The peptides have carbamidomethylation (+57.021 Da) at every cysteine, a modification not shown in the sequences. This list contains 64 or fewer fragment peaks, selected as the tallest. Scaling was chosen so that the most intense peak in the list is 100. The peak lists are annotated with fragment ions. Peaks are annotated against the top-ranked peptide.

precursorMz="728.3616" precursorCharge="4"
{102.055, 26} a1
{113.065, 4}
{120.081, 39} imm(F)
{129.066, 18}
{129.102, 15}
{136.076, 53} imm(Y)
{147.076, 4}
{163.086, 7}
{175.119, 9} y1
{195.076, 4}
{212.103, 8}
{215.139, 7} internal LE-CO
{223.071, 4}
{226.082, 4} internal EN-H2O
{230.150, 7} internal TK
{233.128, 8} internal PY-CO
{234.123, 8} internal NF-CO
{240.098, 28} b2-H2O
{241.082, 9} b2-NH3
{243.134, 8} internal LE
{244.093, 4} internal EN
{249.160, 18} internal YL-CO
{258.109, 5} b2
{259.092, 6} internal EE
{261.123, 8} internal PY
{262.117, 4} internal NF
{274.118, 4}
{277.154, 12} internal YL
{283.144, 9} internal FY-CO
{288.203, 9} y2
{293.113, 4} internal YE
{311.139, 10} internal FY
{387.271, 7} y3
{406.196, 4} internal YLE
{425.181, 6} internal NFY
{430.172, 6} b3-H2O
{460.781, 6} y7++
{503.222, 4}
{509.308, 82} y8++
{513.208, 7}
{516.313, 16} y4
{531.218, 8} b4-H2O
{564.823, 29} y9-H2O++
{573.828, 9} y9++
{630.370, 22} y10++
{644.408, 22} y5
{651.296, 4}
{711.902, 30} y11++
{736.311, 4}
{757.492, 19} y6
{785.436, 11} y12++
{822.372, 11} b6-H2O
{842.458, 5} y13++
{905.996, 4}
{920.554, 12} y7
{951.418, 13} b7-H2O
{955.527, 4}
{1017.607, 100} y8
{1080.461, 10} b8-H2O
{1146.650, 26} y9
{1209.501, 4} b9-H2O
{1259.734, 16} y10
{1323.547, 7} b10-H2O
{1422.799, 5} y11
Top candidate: EQW[+3.9949]TKYEEENFYLEPYLKEVIR
Assignment confidence: 90%
Modifications: oxidation to kynurenine on W3
Molecular formula: C135H196N30O42
Calculated mass: 2909.4123 Da
Precursor mass error: +1.7 ppm
Matched intensity: 89%
Protein: Cytochrome b-c1 complex subunit 7 (UQCRB, P14927)
Protein positions: 79-100
Protein's organism: Homo sapiens
Neutral mass: 2909.417 Da
Order taken from the database: E1-Q2, W3-E9

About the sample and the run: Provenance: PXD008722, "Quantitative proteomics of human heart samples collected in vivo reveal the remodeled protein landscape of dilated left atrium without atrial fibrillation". The sample was prepared from Homo sapiens. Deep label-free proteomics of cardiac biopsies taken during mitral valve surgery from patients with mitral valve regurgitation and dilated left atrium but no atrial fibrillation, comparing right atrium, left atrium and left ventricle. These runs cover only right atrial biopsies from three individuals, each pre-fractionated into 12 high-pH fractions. Sample details: material: right atrium biopsy; clinical group: mitral valve regurgitation; fraction: 11. Proteins were cut into peptides with trypsin. Recorded with HCD fragmentation (instrument: Q Exactive).